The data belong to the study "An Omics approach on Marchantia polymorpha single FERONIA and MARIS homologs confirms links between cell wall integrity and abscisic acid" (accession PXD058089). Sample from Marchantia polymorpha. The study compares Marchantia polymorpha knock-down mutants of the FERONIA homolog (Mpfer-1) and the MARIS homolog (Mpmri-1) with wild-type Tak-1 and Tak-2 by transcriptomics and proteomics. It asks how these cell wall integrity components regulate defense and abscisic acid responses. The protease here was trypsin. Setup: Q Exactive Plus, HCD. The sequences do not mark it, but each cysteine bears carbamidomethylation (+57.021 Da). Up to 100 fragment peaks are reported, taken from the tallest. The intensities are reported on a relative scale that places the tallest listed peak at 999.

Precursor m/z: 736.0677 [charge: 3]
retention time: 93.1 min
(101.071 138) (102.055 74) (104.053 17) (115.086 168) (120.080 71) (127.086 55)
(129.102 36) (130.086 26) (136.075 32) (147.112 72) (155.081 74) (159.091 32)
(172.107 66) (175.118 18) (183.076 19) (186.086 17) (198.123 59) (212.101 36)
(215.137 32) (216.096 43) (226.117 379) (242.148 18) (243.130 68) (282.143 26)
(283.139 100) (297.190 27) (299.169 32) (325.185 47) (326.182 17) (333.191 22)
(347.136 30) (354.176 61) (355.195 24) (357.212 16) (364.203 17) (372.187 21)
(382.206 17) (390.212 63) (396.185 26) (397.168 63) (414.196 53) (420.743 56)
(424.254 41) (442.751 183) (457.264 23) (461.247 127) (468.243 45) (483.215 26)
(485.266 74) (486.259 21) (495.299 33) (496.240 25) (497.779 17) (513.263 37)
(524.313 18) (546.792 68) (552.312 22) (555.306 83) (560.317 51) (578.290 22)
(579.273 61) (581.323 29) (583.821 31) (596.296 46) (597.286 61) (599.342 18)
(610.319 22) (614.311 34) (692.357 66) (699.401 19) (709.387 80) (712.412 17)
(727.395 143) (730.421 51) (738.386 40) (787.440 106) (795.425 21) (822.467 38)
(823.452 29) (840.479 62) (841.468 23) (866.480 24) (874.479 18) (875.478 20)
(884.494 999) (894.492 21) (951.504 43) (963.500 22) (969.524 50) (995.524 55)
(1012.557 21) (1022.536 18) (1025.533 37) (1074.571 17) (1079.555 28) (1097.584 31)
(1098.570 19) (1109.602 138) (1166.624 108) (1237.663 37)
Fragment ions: y9 (884.494) | internal PQ (226.117) | y9^2+ (442.751) | b7 (727.395) | a1 (101.071) | y11 (1109.602) | y4 (461.247) | y12 (1166.624) | y8 (787.440) | internal GPQ (283.139) | y11^2+ (555.306) | b7-H2O (709.387) | a5 (485.266) | internal GP (155.081) | immonium E (102.055) | y1 (147.112) | y11-NH3^2+ (546.792) | b4-NH3 (397.168) | y3 (390.212) | b8 (840.479) | b6-NH3 (597.286) | internal AGPQ (354.176) | internal PQ-CO (198.123) | internal GP-CO (127.086) | y10-NH3 (995.524) | b4 (414.196) | y5 (560.317) | y7 (730.421) | b9 (969.524) | internal PGGL (325.185) | b6-H2O (596.296) | b9-H2O (951.504) | internal PGGLV (424.254) | b8-H2O (822.467) | b5 (513.263) | y13 (1237.663) | internal PGG (212.101) | y1-H2O (129.102) | b6 (614.311) | internal TL (215.137) | b3 (299.169) | immonium W (159.091) | b11 (1097.584) | y12^2+ (583.821) | b8-NH3 (823.452) | b4-H2O (396.185) | b3-NH3 (282.143) | y1-NH3 (130.086) | b5-NH3 (496.240) | internal TLLE (457.264) | y2 (333.191) | y10 (1012.557) | a7 (699.401) | b2 (186.086)
Likeliest peptide: QGLDVTLLEAGPQPGGLVAGWK - high, 99%
Mods: none; Elemental formula: C100H160N26O30; Mass error: +0.9 ppm; Bonds covered: 19 of 21; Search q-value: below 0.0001; Order not shown by the fragments: Q1-G2, G16-L17